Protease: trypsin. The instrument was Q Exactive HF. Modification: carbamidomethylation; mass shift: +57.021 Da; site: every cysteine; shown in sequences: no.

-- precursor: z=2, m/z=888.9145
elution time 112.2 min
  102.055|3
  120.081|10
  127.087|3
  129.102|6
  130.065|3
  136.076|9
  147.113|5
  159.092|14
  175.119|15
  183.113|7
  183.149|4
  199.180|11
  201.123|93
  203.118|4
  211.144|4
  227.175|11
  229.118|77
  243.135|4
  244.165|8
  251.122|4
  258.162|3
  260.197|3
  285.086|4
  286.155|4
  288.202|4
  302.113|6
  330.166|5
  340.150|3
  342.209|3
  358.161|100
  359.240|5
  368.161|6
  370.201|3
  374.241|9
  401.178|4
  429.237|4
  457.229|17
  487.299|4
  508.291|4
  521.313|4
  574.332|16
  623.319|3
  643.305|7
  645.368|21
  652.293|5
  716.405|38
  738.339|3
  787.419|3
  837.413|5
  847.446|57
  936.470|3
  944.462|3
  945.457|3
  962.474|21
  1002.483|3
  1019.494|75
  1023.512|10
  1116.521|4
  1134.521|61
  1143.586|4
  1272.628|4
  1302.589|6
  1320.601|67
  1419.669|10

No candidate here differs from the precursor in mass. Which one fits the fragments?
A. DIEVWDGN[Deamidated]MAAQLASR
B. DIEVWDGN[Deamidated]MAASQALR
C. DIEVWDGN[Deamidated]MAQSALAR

B. Matched ions (b and y): 14 for A, 17 for B and 14 for C.

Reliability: 99%
Peaks accounted for: 358.161 b3, 201.123 a2, 229.118 b2, 1019.494 y10, 1320.601 y12, 1134.521 y11, 847.446 y8, 716.405 y7, 645.368 y6, 962.474 y9, 457.229 b4, 574.332 y5, 175.119 y1, 159.092 imm(W), 1419.669 y13, 643.305 b5, 1302.589 y12-H2O, 302.113 internal WD, 359.240 y3, 652.293 y12-NH3++, 330.166 a3, 286.155 internal VW, 429.237 a4, 243.135 internal IE, 487.299 y4, 288.202 y2, 102.055 imm(E), 944.462 y9-H2O, 258.162 internal VW-CO, 340.150 b3-H2O